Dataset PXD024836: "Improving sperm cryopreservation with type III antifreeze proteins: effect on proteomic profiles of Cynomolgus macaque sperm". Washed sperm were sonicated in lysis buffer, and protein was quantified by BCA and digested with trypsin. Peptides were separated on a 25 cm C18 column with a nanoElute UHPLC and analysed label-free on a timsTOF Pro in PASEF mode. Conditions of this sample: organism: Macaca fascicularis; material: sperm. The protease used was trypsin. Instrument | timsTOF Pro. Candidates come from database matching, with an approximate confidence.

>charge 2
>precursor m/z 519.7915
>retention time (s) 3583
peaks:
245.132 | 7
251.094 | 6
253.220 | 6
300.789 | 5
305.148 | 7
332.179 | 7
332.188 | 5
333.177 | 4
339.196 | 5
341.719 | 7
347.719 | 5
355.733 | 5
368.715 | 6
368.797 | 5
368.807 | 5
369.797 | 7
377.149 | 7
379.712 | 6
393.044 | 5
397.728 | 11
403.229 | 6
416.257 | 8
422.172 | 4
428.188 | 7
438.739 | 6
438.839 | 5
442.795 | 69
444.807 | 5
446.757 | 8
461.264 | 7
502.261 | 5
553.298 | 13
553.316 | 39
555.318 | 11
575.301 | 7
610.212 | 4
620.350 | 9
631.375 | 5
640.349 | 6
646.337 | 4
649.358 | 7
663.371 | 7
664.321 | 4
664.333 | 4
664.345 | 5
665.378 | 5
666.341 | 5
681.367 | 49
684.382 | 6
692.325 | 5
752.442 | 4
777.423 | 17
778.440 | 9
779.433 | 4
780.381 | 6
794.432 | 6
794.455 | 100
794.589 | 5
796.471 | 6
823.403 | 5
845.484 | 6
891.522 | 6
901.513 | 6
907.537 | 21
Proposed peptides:
- MLLQHQIR, probability 99%
Formula: C45H79N15O11S
Monoisotopic mass: 1037.5804 Da
Intensity explained: 40%
Bonds covered: 5 of 7
Observed mass: 1037.568 Da
Peptide ends: one end was not made by the enzyme
Order not fixed by the main ion series: Q6-R8
What each peak is: 245.132 = b2, 397.728 = y6++, 416.257 = y3, 553.316 = y4, 664.345 = y5-NH3, 681.367 = y5, 777.423 = y6-NH3, 794.455 = y6, 907.537 = y7